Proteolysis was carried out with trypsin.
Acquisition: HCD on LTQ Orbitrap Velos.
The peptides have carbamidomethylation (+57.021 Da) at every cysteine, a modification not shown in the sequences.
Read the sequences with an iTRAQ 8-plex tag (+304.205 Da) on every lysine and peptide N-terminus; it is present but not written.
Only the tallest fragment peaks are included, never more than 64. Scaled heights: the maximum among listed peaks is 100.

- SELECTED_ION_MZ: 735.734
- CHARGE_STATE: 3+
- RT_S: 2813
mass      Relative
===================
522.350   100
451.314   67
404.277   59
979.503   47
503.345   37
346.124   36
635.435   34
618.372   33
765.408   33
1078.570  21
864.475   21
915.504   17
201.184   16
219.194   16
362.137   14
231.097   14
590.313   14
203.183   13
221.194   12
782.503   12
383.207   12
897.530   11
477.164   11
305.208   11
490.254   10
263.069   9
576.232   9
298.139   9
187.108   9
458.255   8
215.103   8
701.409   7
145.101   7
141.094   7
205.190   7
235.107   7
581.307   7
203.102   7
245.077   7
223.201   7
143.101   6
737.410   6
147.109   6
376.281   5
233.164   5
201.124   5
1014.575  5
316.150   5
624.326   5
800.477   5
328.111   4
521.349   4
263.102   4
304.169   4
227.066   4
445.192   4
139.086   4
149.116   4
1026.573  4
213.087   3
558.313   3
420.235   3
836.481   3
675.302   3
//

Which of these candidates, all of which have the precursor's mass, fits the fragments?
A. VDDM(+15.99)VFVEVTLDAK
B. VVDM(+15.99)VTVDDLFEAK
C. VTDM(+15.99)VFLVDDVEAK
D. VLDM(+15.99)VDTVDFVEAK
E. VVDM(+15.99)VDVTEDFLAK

Option: E; peptide: VVDM(+15.99)VDVTEDFLAK.

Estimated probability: 0.99
Matched peaks: y2 522.35; y1 451.31; b1 404.28; b6 979.50; b2 503.35; internal-TED 346.12; y3 635.44; b3 618.37; b4 765.41; b7 1078.57; b5 864.48; b6-64 915.50; internal-VDM(+15.99) 362.14; internal-TE 231.10; y4 782.50; y5 897.53; internal-DM(+15.99)VD 477.16; whole tag 305.21; internal-DM(+15.99) 263.07; internal-DVT-18 298.14; internal-VD-28 187.11; internal-VD 215.10; b4-64 701.41; internal-DF-28 235.11; internal-TE-28 203.10; internal-ED 245.08; a4 737.41; a1 376.28; internal-VT 201.12; b7-64 1014.58; internal-DVT 316.15; b5-64 800.48; internal-TED-18 328.11; internal-DF 263.10; internal-ED-18 227.07; internal-DVTE 445.19; y6 1026.57; internal-TE-18 213.09; a5 836.48